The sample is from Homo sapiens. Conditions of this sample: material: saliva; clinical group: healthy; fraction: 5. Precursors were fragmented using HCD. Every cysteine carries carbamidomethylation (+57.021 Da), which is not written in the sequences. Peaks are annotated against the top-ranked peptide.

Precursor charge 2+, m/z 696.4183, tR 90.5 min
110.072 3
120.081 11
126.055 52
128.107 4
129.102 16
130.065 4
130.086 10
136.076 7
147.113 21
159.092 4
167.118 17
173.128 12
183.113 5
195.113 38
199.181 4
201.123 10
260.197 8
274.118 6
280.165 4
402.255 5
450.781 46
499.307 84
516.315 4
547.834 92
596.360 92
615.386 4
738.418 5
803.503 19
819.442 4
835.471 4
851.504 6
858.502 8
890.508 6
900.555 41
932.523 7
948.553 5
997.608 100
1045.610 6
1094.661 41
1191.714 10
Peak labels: 997.608: y9; 547.834: y10++; 596.360: y11++; 499.307: y9++; 450.781: y8++; 900.555: y8; 1094.661: y10; 195.113: internal PP; 147.113: y1; 803.503: y7; 167.118: internal PP-CO; 129.102: y1-H2O; 173.128: a2; 120.081: immonium F; 1191.714: y11; 201.123: b2; 130.086: y1-NH3; 260.197: y2; 932.523: b9; 402.255: y7++; 183.113: b2-H2O; 280.165: b3-H2O
ID: VTPPPPPVFSLLK, probability 99%
Elemental formula: C69H110N14O16; Theoretical neutral mass: 1390.8224 Da; Error: -0.3 ppm; Bond coverage: 8 of 12; Source protein: Calcium-activated chloride channel regulator 4 (CLCA4, Q14CN2); Residues: 289-301; Protein's organism: Homo sapiens; Neutral mass: 1390.822 Da